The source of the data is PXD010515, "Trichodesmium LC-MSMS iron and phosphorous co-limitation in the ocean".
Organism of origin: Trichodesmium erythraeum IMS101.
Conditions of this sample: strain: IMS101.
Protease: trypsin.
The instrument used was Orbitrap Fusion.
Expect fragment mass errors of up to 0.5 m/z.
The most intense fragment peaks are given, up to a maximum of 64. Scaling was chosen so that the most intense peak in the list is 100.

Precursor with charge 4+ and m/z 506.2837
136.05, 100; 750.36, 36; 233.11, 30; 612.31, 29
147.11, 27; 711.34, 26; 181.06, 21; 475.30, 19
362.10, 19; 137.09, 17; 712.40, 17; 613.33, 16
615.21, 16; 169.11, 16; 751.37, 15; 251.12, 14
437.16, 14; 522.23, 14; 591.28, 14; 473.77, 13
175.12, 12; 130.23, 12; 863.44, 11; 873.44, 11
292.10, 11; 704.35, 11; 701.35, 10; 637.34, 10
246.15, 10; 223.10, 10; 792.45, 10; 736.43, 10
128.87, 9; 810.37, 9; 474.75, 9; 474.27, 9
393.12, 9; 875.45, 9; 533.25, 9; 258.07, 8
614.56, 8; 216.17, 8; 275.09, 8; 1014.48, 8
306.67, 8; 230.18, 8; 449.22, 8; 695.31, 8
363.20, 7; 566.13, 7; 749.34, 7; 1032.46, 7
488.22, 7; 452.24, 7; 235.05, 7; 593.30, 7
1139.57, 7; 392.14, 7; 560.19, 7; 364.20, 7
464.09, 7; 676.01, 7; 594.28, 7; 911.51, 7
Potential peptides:
#1 YQTQLHLLNTVVHISQK, near certain, 99%
Modifications: none | Calculated mass: 2021.1058 Da | Explained intensity: 33% | Bonds covered: 9 of 16 | Organism: Trichodesmium erythraeum | Measured neutral mass: 2021.106 Da
Peak assignments:
immonium Y	136.05
y5+	612.31
y1+	147.11
y6+	711.34
y4+	475.30
y3+	362.10
b2+	292.10
y7-H2O+	792.45
y7+	810.37
b3+	393.12
y2+ or b2-NH3+	275.09
y5++	306.67
y8+	911.51